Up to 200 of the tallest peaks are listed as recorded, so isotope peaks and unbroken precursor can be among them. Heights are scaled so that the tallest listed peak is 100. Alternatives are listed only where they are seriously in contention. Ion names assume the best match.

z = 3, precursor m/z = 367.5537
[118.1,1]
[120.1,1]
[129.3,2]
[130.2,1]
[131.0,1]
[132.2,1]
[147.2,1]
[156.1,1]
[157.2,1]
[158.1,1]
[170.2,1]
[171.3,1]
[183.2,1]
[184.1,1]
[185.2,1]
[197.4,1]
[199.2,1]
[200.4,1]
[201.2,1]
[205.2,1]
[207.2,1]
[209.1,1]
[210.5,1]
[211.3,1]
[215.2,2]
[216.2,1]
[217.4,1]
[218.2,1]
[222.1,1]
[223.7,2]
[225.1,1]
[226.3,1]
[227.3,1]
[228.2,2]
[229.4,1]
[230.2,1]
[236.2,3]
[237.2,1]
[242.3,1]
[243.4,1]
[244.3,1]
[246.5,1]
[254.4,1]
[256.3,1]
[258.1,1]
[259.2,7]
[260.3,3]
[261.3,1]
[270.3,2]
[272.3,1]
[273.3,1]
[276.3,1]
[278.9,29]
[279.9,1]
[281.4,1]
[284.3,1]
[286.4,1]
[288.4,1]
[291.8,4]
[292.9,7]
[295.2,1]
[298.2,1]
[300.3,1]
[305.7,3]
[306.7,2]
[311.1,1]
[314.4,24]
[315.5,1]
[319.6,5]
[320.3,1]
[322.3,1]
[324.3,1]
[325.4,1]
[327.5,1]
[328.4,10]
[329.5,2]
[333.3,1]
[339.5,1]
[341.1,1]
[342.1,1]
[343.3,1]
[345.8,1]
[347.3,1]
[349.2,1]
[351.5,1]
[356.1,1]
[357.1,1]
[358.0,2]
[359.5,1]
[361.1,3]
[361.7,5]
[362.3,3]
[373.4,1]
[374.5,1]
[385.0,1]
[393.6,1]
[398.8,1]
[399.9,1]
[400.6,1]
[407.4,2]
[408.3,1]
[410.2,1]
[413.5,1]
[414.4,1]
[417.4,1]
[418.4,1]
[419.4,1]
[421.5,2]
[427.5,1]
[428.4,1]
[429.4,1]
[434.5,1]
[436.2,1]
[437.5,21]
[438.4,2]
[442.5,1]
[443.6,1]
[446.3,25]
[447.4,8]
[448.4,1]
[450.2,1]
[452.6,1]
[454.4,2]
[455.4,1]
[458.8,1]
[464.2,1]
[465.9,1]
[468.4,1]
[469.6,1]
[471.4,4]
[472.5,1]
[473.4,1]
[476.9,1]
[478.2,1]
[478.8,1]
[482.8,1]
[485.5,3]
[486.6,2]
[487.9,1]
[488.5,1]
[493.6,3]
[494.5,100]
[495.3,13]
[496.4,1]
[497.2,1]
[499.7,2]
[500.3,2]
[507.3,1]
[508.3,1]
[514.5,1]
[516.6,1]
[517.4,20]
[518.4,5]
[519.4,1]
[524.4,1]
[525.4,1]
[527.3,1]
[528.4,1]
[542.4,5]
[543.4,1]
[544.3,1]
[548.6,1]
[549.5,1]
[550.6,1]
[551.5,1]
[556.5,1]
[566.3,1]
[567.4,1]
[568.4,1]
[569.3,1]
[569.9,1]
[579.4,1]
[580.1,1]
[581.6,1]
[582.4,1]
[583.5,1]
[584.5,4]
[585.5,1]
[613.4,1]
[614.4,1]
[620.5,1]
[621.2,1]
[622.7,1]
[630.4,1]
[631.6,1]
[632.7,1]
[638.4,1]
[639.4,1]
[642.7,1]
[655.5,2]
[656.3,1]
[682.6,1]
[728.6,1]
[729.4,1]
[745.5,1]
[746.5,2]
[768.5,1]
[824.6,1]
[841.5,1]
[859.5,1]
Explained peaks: b2 228.2 | b4^2+ 236.2 | y4^2+ 259.2 | b5^2+ 292.9 | b6^2+ 328.4 | b7^2+ 421.5 | y7^2+ 437.5 | y3 446.3 | y3 isotope 447.4 | b4 471.4 | b4 isotope 472.5 | y8^2+ 494.5 | y4 517.4 | y4 isotope 518.4 | b5 584.5 | b5 isotope 585.5 | b6 655.5 | b6 isotope 656.3
Possible sequences:
* INKDIAWLK 99%
Mods: none
Mass error: +0.3 ppm
Bond coverage: 6 of 8
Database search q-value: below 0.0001
Observed mass: 1099.639 Da
Residues whose order the peaks leave open: K3-D4, L8-K9

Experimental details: The material is from Magallana gigas. The sample: material: gill mitochondria; extract: phosphoprotein-enriched mitochondrial proteins. The enzyme used for digestion was trypsin. Low-resolution MS/MS; allow 0.5 m/z on fragment masses.